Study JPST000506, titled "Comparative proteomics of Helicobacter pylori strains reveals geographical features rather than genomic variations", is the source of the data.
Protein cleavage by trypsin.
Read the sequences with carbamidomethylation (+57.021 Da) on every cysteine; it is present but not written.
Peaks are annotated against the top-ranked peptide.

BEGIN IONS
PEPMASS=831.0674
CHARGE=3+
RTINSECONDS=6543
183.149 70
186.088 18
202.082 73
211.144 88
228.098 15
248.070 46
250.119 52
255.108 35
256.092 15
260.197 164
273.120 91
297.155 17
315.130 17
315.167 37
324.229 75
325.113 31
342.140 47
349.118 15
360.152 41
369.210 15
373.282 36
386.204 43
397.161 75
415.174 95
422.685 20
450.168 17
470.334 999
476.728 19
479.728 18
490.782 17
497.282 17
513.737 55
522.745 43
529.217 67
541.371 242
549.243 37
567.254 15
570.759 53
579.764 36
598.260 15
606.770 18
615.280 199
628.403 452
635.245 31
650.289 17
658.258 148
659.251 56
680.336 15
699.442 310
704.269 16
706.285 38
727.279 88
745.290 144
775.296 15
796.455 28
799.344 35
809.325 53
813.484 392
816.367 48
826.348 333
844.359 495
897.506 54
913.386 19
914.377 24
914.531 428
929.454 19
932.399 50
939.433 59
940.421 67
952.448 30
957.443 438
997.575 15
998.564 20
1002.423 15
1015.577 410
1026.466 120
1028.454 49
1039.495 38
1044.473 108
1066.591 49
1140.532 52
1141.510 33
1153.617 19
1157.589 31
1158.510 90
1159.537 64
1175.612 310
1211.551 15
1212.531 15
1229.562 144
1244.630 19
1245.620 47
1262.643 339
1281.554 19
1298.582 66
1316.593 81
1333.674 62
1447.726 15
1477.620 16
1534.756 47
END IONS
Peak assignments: 260.197 [y(2) +LK] | 373.282 [y(3) +L] | 470.334 [y(4) +P] | 541.371 [y(5) +A] | 628.403 [y(6) +S] | 699.442 [y(7) +A] | 813.484 [y(8) +N] | 914.531 [y(9) +T] | 1015.577 [y(10) +T] | 1175.612 [y(11) +C] | 1262.643 [y(12) +S] | 1333.674 [y(13) +A] | 1447.726 [y(14) +N] | 1534.756 [y(15) +S] | 415.174 [b(3) +NYH] | 529.217 [b(4) +N] | 658.258 [b(5) +E] | 745.290 [b(6) +S] | 844.359 [b(7) +V] | 422.685 [b(7)²⁺] | 957.443 [b(8) +I] | 1044.473 [b(9) +S] | 522.745 [b(9)²⁺] | 1158.510 [b(10) +N] | 579.764 [b(10)²⁺] | 1229.562 [b(11) +A] | 615.280 [b(11)²⁺] | 1316.593 [b(12) +S] | 932.399 [b(17)²⁺] | 796.455 [y(8)-NH3] | 897.506 [y(9)-NH3] | 997.575 [y(10)-H2O] | 998.564 [y(10)-NH3] | 1157.589 [y(11)-H2O] | 1244.630 [y(12)-H2O] | 1245.620 [y(12)-NH3] | 397.161 [b(3)-H2O] | 727.279 [b(6)-H2O] | 826.348 [b(7)-H2O] | 939.433 [b(8)-H2O] | 940.421 [b(8)-NH3] | 1026.466 [b(9)-H2O] | 513.737 [b(9)-H2O²⁺] | 570.759 [b(10)-H2O²⁺] | 1211.551 [b(11)-H2O] | 1212.531 [b(11)-NH3] | 606.770 [b(11)-NH3²⁺] | 1298.582 [b(12)-H2O] | 650.289 [b(12)-NH3²⁺] | 1002.423 [b(19)-H2O²⁺] | 250.119 [a(2)] | 816.367 [a(7)] | 929.454 [a(8)] | 183.149 [int. PL-CO] | 186.088 [int. NA] | 202.082 [int. SN] | 211.144 [int. PL] | 248.070 [int. SC] | 255.108 [int. SNA-H2O] | 273.120 [int. SNA] | 297.155 [int. ISN-H2O] | 315.167 [int. ISN] | 324.229 [int. PLL] | 349.118 [int. SCT] | 360.152 [int. SNAS] | 386.204 [int. ISNA] | 450.168 [int. SCTT]
Best hit: NYHNESVISNASCTTNASAPLLK
Chance of being right: 0.99
Modified residues: only the fixed ones; Monoisotopic mass: 2490.1809 Da; Precursor error: -0.2 ppm; Explained intensity: 90%; Bond coverage: 19 of 22; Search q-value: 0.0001; Measured neutral mass: 2490.180 Da; Stretches of unproven order: N1-H3, L22-K23